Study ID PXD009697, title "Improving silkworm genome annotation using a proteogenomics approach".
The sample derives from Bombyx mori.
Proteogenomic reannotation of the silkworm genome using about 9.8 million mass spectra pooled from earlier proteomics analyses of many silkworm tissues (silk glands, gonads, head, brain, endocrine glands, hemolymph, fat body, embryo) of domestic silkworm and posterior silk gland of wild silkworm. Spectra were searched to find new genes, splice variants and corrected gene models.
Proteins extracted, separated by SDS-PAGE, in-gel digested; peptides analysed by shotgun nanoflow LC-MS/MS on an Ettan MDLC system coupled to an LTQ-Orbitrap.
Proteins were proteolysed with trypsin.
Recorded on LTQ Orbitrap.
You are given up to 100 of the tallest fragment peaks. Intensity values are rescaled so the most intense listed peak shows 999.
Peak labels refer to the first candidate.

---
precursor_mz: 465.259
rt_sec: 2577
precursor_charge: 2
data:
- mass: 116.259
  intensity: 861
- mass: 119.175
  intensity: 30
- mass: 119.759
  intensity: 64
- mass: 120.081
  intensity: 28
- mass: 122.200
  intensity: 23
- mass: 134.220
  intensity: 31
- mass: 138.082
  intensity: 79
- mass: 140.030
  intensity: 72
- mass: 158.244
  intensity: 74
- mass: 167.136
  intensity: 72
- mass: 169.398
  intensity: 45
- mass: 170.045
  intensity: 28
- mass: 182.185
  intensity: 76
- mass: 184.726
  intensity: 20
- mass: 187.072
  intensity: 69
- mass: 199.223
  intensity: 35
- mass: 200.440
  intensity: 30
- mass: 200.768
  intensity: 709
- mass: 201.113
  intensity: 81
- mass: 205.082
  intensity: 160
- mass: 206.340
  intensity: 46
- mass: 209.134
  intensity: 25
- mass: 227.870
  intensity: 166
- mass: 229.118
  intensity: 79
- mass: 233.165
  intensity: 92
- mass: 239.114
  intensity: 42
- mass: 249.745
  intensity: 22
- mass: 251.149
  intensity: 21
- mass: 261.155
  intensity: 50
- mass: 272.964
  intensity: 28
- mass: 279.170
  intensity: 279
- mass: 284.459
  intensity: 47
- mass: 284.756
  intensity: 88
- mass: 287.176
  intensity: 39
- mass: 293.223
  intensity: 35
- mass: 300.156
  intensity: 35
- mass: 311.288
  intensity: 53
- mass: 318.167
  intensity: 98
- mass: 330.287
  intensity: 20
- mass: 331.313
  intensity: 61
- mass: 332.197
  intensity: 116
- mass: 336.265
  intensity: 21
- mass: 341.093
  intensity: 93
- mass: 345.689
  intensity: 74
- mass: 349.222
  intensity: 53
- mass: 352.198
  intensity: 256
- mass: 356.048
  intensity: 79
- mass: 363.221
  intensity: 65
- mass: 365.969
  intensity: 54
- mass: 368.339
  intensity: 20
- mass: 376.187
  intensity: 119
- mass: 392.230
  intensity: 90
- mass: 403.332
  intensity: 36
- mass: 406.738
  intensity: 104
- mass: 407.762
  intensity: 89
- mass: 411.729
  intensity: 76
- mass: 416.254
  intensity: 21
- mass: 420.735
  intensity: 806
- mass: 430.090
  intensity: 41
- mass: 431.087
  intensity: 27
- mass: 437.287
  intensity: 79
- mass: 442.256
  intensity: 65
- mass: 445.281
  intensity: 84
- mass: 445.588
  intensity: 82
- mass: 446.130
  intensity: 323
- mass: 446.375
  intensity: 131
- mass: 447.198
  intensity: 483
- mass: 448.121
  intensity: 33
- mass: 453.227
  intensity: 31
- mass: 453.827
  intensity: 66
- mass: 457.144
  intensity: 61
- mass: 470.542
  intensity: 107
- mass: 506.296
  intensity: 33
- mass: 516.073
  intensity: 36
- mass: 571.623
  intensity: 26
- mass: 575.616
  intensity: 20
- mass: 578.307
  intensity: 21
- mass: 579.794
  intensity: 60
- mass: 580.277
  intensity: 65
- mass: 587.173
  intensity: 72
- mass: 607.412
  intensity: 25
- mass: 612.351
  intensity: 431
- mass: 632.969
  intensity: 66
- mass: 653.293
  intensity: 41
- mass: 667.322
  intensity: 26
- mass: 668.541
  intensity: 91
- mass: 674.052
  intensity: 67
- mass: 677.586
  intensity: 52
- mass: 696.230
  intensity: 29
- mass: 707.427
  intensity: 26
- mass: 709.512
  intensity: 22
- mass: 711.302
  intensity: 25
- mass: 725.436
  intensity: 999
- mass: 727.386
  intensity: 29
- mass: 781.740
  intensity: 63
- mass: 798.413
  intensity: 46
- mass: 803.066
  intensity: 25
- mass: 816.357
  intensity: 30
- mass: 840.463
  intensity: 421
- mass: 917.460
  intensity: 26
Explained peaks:
imm. F: 120.081
y2-H2O: 187.072
y2: 205.082
b2: 239.114
y3-H2O: 300.156
y3: 318.167
b3: 352.198
b6^2+: 363.221
FLD internal: 376.187
b7-H2O^2+: 411.729
b7^2+: 420.735
b5: 612.351
b6-H2O: 707.427
b6: 725.436
b7: 840.463
Assignment: THLLFLDA (prob. 95%)
Modifications: none
Chemical formula: C44H68N10O12
Calculated mass: 928.5018 Da
Share of listed intensity explained: 34%
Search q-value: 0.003
Observed mass: 928.503 Da
Termini: one end was not made by the enzyme